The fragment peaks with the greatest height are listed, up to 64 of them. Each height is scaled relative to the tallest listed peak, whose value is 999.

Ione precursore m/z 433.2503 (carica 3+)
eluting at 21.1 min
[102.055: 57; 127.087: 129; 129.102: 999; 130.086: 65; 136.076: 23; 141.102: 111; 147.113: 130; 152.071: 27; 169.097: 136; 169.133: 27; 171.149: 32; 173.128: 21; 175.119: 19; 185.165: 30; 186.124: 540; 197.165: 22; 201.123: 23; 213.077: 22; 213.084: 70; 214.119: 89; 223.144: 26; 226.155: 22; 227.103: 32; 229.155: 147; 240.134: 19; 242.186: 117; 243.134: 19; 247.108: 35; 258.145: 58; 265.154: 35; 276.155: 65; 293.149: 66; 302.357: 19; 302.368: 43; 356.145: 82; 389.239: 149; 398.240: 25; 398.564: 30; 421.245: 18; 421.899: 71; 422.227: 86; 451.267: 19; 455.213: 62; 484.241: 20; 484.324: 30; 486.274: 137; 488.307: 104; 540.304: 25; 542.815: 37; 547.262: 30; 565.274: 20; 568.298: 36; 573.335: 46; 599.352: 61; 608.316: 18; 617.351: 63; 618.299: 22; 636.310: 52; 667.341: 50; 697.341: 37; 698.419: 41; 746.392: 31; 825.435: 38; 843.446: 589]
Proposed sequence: NVLKPEEVLEK 99%
Modified residues: none
Formula: C58H100N14O19
Intensity explained: 69%
Backbone bonds with an ion: 9 of 10
Observed mass: 1296.729 Da
Termini: one end was not made by the enzyme
Identified fragments:
ion	m/z
y_1-H2O	129.102
y_7	843.446
a_2	186.124
y_3	389.239
y_8^2	486.274
y_1	147.113
internal-LK	242.186
y_4	488.307
b_2	214.119
y_7^2	422.227
internal-PEE	356.145
y_1-NH3	130.086
y_2	276.155
y_5	617.351
internal-PEEV	455.213
y_2-H2O	258.145
imm E	102.055
y_7-H2O	825.435
y_9^2	542.815
internal-PEEVLE	697.341
internal-PEEVL	568.298
internal-PE	227.103
y_6	746.392
internal-KP	226.155
internal-KPEE	484.241
internal-LE	243.134

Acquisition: Material from Legionella pneumophila was analysed. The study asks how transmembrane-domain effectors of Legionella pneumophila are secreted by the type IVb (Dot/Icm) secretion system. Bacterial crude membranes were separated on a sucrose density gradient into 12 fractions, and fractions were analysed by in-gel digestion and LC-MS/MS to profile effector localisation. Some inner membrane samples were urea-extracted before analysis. Protein cleavage by trypsin. Spectra from Q Exactive, fragmentation method HCD.